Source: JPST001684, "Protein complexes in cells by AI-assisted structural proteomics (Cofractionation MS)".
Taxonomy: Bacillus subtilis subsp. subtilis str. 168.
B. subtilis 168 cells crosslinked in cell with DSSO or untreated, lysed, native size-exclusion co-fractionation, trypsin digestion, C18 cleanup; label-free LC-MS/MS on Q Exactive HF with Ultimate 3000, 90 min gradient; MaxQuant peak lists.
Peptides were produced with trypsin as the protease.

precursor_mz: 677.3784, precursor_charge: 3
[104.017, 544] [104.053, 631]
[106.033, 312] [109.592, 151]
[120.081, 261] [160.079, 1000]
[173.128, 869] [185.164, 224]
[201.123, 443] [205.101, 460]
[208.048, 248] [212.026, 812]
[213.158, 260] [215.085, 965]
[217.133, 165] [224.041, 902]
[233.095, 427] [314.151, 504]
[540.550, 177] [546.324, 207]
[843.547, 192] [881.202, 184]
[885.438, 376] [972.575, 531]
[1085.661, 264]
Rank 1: MTVLEEELLETNLVIRK
Conf.: 90%
Modified residues: none
Formula: C89H156N22O29S
Monoisotopic mass: 2029.1129 Da
Precursor error: +0.2 ppm
Backbone bonds with an ion: 4 of 16
Species: Bacillus subtilis
Ions assigned:
ion	m/z
y7+	843.547
y8+	972.575
y9+	1085.661
b2+	233.095
b2-H2O+	215.085
b3-H2O+	314.151
a2+	205.101
immonium M	104.053